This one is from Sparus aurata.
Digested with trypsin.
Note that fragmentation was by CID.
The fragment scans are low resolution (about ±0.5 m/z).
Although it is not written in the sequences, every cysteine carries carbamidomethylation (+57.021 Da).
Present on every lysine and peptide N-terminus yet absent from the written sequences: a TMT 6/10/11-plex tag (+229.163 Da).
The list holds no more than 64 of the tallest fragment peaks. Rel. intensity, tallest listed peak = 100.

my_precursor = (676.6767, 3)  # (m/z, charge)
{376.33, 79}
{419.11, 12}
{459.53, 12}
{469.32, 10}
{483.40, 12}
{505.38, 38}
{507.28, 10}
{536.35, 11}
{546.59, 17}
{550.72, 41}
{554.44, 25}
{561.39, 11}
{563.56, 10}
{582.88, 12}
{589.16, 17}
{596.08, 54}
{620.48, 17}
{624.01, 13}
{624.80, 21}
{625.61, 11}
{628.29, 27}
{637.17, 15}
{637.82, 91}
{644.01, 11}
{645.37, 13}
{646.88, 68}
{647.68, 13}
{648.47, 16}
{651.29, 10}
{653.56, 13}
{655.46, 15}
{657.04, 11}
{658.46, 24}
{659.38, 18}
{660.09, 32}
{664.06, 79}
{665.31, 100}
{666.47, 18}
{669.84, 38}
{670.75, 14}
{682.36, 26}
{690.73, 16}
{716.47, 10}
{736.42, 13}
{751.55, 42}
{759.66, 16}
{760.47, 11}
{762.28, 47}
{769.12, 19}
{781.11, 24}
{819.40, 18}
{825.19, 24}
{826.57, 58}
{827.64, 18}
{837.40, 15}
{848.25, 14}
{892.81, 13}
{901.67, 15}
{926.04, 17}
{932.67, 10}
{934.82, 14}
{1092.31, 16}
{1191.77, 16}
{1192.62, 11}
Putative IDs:
- VETMELCVTACEK, probability 99%
Modifications: only the fixed ones
Theoretical neutral mass: 2027.0143 Da
Explained intensity: 40%
Bonds covered: 8 of 12
Organism: Sparus aurata
Observed mass: 2027.008 Da
Order not fixed by the main ion series: V1-M4, C7-V8
Annotated peaks:
{376.33, 79} (y1)
{419.11, 12} (?)
{459.53, 12} (?)
{469.32, 10} (?)
{483.40, 12} (?)
{505.38, 38} (y2)
{507.28, 10} (?)
{536.35, 11} (?)
{546.59, 17} (?)
{550.72, 41} (?)
{554.44, 25} (?)
{561.39, 11} (?)
{563.56, 10} (?)
{582.88, 12} (?)
{589.16, 17} (?)
{596.08, 54} (b8^2)
{620.48, 17} (?)
{624.01, 13} (?)
{624.80, 21} (?)
{625.61, 11} (?)
{628.29, 27} (?)
{637.17, 15} (?)
{637.82, 91} (b9-18^2)
{644.01, 11} (?)
{645.37, 13} (?)
{646.88, 68} (b9^2)
{647.68, 13} (?)
{648.47, 16} (?)
{651.29, 10} (?)
{653.56, 13} (?)
{655.46, 15} (?)
{657.04, 11} (?)
{658.46, 24} (?)
{659.38, 18} (?)
{660.09, 32} (?)
{664.06, 79} (?)
{665.31, 100} (y3)
{666.47, 18} (y3 iso1)
{669.84, 38} (y9^2)
{670.75, 14} (?)
{682.36, 26} (b10^2)
{690.73, 16} (?)
{716.47, 10} (?)
{736.42, 13} (y4)
{751.55, 42} (?)
{759.66, 16} (?)
{760.47, 11} (?)
{762.28, 47} (b11^2)
{769.12, 19} (?)
{781.11, 24} (?)
{819.40, 18} (b5)
{825.19, 24} (?)
{826.57, 58} (?)
{827.64, 18} (?)
{837.40, 15} (y5)
{848.25, 14} (?)
{892.81, 13} (?)
{901.67, 15} (?)
{926.04, 17} (?)
{932.67, 10} (b6)
{934.82, 14} (?)
{1092.31, 16} (?)
{1191.77, 16} (?)
{1192.62, 11} (?)